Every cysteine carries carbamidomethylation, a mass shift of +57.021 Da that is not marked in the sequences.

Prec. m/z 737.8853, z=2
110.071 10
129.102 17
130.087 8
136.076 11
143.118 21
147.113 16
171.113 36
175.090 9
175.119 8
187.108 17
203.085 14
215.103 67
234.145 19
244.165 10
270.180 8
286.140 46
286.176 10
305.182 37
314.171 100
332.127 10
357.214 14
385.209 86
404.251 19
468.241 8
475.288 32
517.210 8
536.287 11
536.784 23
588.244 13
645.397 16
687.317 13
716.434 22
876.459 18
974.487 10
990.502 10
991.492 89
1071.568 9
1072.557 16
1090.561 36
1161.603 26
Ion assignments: 129.102 (y1-H2O), 130.087 (y1-NH3), 143.118 (internal-VA-CO), 147.113 (y1), 171.113 (internal-VA), 187.108 (a2), 215.103 (b2), 234.145 (y2), 270.180 (internal-VAV), 286.140 (internal-DVA), 286.176 (a3), 305.182 (y3), 314.171 (b3), 357.214 (a4), 385.209 (b4), 404.251 (y4), 475.288 (y5), 645.397 (y7), 716.434 (y8), 876.459 (y9), 991.492 (y10), 1072.557 (y11-H2O), 1090.561 (y11), 1161.603 (y12)
Matches:
1. VDVAVN[Deamidated]CAGIAVASK, high
Formula: C62H107N17O22S; Cleavages seen: 12 of 14; Protein match: 3-hydroxyacyl-CoA dehydrogenase type-2 (HSD17B10, Q99714)

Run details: Organisms in this study: Homo sapiens and Mus musculus. Recorded for this sample: material: pancreatic islets. Digestion: trypsin. The instrument was Q Exactive, and the fragmentation method was HCD.